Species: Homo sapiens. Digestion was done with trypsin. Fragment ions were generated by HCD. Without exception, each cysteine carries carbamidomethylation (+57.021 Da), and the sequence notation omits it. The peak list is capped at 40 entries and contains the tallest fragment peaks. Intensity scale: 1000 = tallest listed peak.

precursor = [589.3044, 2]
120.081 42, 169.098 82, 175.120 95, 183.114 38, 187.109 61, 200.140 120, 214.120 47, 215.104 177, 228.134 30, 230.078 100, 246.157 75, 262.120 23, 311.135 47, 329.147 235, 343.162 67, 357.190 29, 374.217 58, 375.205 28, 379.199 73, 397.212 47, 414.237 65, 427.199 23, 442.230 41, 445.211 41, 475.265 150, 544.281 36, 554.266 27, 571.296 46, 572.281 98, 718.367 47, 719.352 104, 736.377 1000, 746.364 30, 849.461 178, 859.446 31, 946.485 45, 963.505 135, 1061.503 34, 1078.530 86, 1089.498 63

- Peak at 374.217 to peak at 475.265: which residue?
  The spacing of 101.048 matches threonine (T), whose residue mass is 101.048.

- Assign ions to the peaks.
  120.081 imm F, 175.120 y1, 187.109 a2, 200.140 int(NL-CO), 215.104 b2, 228.134 int(NL), 230.078 int(N[+0.9840]N), 246.157 y2, 262.120 int(FN), 311.135 b3-H2O, 329.147 b3, 343.162 int(N[+0.9840]NL), 357.190 y3-NH3, 374.217 y3, 375.205 int(NLF), 414.237 a4, 442.230 b4, 475.265 y4, 718.367 y6-H2O, 719.352 y6-NH3, 736.377 y6, 849.461 y7, 946.485 y8-NH3, 963.505 y8, 1061.503 y9-NH3, 1078.530 y9

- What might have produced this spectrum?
  #1 VN[+0.9840]NLFNTQAR, 99%

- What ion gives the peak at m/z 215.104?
  For m/z 215.104, the assignment is b2: the first 2 residues (VN), charge 1+.

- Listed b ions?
  b2, b3 and b4.